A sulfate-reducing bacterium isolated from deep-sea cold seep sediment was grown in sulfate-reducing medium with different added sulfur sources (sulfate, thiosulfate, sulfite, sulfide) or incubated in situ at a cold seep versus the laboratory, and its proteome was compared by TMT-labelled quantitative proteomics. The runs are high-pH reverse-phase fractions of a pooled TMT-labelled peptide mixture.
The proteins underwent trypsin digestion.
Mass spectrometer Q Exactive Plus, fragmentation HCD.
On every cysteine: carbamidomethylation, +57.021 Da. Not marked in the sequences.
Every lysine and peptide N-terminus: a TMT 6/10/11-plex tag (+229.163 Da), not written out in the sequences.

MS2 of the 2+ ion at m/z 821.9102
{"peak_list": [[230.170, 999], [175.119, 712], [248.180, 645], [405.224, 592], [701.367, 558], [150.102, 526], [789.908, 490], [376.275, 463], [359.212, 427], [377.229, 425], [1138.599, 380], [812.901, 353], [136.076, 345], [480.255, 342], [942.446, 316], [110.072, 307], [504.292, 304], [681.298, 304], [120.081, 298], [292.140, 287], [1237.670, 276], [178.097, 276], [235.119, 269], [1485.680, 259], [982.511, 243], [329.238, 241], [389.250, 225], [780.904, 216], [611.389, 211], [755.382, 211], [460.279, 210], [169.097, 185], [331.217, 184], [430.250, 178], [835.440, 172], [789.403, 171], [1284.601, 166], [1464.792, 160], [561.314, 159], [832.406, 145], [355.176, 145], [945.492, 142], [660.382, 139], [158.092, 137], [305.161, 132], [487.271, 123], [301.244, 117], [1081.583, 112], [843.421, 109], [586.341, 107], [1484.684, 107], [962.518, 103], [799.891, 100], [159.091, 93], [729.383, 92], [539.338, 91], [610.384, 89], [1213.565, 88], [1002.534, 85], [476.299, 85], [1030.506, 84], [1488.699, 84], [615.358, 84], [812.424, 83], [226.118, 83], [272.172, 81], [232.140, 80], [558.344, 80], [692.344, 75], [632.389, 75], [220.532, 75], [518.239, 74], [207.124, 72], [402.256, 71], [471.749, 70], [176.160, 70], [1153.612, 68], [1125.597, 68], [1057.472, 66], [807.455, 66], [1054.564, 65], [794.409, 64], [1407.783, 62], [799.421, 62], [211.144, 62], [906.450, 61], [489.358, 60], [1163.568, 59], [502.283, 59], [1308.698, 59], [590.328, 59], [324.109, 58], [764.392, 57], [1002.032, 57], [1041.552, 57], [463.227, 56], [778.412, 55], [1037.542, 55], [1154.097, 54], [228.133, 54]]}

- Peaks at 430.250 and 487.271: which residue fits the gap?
  The residue matching the gap of 57.021 is glycine (G), residue mass 57.021.

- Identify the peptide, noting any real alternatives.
  EAGVDMLW(diox)GTFR - good, 90%

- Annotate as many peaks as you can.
  175.119 → y1
480.255 → y4
942.446 → y7
1057.472 → y8
1213.565 → y10
1284.601 → y11
359.212 → b1
430.250 → b2
487.271 → b3
586.341 → b4
701.367 → b5
832.406 → b6
945.492 → b7
1163.568 → b8
158.092 → y1-NH3
305.161 → y2-NH3
405.224 → y3-H2O
463.227 → y4-NH3
681.298 → y5-NH3
331.217 → a1
402.256 → a2
558.344 → a4
812.901 → prec-H2O(2+)
228.133 → internal-AGV
120.081 → F immonium
159.091 → W immonium
230.170 → cleaved tag

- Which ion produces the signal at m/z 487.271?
  The peak at m/z 487.271 is assigned to b3, which represents the first 3 residues (EAG), charge 1+.